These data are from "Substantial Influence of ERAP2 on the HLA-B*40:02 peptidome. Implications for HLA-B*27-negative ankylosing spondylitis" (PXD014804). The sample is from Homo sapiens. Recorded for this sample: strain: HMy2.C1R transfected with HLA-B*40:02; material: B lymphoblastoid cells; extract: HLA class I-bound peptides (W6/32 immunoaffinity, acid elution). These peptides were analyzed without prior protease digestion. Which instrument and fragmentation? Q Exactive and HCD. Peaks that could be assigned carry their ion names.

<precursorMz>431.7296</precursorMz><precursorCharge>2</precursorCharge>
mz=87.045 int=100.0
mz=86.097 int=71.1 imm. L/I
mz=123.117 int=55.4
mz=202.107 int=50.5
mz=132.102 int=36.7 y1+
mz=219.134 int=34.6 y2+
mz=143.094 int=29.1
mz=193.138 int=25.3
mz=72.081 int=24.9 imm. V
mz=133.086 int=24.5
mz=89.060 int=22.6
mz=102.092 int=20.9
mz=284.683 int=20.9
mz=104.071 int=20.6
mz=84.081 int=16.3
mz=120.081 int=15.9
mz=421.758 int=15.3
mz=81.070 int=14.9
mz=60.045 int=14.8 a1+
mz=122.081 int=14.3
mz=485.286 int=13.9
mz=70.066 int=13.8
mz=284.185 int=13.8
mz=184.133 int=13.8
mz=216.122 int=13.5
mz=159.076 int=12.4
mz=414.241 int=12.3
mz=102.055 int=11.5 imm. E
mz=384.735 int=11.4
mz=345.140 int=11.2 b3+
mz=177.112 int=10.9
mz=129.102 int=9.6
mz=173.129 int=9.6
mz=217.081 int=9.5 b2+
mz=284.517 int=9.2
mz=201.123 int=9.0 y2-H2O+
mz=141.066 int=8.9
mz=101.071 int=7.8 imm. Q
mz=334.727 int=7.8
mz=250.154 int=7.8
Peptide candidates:
1. SEQVTVSL, good
Theoretical neutral mass: 861.4444 Da | Precursor error: +0.3 ppm | Intensity explained: 27% | Bonds covered: 4 of 7 | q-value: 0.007 | Organism: Homo sapiens | Precursor neutral mass: 861.445 Da | Stretches of unproven order: S1-E2, V4-V6